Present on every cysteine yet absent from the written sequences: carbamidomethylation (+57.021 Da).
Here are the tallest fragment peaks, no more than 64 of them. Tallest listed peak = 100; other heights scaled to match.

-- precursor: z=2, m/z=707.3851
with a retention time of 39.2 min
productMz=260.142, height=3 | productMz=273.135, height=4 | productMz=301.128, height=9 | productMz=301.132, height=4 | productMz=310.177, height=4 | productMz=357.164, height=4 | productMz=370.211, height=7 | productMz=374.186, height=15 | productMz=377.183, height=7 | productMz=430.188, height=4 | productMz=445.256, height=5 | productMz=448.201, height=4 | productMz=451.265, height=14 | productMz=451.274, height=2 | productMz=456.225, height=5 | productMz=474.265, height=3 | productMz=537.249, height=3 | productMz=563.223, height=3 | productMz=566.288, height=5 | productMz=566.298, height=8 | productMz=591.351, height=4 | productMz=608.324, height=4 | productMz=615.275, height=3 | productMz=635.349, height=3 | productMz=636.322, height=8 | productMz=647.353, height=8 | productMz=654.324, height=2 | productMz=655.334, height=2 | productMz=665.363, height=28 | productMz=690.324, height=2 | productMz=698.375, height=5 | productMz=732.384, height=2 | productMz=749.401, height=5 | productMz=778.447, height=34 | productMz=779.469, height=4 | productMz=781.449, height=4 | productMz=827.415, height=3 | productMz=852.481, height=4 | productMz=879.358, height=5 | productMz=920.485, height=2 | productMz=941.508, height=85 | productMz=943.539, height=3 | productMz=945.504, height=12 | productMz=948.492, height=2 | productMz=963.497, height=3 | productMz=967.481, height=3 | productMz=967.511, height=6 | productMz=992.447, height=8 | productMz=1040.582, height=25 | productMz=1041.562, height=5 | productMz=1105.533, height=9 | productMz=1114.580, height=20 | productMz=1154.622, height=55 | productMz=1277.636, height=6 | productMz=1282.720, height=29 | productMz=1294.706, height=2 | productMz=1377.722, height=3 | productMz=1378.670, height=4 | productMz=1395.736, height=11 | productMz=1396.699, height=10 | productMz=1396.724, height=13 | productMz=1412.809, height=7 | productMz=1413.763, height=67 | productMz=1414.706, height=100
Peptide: MKNVYIVDYIR (firm)
PTMs: none; Mass error: +5.0 ppm; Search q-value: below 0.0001; From protein: Beta-ketoadipyl-CoA thiolase (pcaF, A0A3M7LEH3); Protein's organism: Chryseobacterium nematophagum; Measured neutral mass: 1412.756 Da
Assigned peaks: 451.265 is y3, 566.298 is y4, 665.363 is y5, 778.447 is y6, 941.508 is y7, 1040.582 is y8, 1154.622 is y9, 1282.720 is y10, 260.142 is b2, 374.186 is b3, 636.322 is b5, 749.401 is b6, 963.497 is b8, 647.353 is y5-H2O, 357.164 is b3-NH3, 456.225 is b4-NH3, 732.384 is b6-NH3, 608.324 is a5, 698.375 is prec-H2O++, 1413.763 is prec, 377.183 is int NVY
Probably co-isolated: HYFDASTGLLYK, charge 2, m/z 707.86; its peaks: 301.128 is b2, 310.177 is y2, 448.201 is b3, 563.223 is b4, 781.449 is y7, 852.481 is y8, 967.511 is y9, 992.447 is b9, 1105.533 is b10, 1114.580 is y10, 1277.636 is y11

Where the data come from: The sample comes from Chryseobacterium nematophagum. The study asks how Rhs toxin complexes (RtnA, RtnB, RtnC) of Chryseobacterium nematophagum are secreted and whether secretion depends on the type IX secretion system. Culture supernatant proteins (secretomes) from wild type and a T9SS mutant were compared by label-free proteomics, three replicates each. Proteins were cut into peptides with trypsin. The mass spectrometer used for acquisition was timsTOF HT.